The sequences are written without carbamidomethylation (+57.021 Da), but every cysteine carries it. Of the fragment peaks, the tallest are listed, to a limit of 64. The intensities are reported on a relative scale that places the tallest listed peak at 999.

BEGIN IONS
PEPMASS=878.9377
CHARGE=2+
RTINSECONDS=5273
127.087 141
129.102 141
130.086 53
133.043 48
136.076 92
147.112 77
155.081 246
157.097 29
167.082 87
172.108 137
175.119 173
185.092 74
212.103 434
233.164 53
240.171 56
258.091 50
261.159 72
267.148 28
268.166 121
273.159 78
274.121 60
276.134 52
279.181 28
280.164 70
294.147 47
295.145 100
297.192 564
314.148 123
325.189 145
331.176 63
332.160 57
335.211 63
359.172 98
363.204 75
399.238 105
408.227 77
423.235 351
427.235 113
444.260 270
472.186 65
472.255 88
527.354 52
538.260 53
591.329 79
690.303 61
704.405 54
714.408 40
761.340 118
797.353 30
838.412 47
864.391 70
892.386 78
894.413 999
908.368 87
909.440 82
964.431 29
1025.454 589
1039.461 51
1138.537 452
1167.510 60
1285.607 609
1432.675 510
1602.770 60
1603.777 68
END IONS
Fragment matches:
- y1 +R, 175.119
- y3 +TF, 423.235
- y4 +D, 538.260
- y6 +CV, 797.353
- y7 +P, 894.413
- y8 +M, 1025.454
- y9 +L, 1138.537
- y10 +F, 1285.607
- y11 +F, 1432.675
- y13 +GL, 1602.770
- b2 +GP, 155.081
- b3 +G, 212.103
- b4 +L, 325.189
- b5 +F, 472.255
- a2, 127.087
- a4, 297.192
- a5, 444.260
- int. LF-28, 233.164
- int. PC, 258.091
- int. LF, 261.159
- int. FF-28, 267.148
- int. PGL, 268.166
- int. FF, 295.145
- int. LFF, 408.227
- int. PCVD, 472.186
- Imm-C(cam), 133.043
- y13 M+1, 1603.777
Leading candidate: GPGLFFLMPCVDTFR
Confidence: 90%
Monoisotopic mass: 1755.8477 Da
Mass error: +7.5 ppm
Intensity explained: 70%
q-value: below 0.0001
Measured neutral mass: 1755.861 Da

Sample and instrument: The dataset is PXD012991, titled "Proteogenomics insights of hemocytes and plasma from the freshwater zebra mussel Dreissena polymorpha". Species of origin: Dreissena polymorpha. The proteins had been digested by trypsin. Run on Q Exactive.